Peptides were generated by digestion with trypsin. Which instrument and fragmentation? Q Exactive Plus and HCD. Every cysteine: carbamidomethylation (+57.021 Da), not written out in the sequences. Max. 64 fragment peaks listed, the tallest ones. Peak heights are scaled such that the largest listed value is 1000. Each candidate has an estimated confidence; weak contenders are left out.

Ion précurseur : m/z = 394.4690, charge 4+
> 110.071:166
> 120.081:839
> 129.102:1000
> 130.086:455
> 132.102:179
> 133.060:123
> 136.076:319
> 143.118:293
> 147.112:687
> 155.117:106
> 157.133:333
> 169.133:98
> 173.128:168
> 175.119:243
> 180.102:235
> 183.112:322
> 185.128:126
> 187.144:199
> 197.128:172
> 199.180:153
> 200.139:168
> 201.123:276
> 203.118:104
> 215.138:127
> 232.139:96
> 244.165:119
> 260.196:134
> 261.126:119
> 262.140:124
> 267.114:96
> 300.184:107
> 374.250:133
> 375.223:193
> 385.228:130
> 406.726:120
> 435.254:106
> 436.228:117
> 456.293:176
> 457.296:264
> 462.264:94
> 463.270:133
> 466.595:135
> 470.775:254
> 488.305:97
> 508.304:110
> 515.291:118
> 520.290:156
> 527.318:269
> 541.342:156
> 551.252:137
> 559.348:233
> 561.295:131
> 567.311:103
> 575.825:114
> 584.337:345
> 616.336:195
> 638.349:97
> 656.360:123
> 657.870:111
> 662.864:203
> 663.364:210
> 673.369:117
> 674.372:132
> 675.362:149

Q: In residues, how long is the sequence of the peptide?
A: Residues: 13.

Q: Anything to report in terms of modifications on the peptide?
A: Yes (oxidation on M2).

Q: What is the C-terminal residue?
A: Lysine (K).

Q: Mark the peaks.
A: 120.08: Imm-F; 129.10: y1-H2O; 130.09: y1-NH3; 147.11: y1; 197.13: b2-CH4SO; 261.13: b2; 300.18: y5++; 374.25: y3; 435.25: y7++; 462.26: y8-NH3++; 470.78: y8++; 527.32: y9++; 575.83: y10-NH3++; 584.34: y10++; 657.87: y11++

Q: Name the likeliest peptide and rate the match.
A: IM(+15.99)FNLARNPQARK
Match probability: 99%

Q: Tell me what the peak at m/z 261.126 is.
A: The peak at m/z 261.126 is b2: the first 2 residues (IM), charge 1+.

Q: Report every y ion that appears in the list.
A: y1, y3, y5, y7, y8, y9, y10 and y11.

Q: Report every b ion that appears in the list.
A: b2.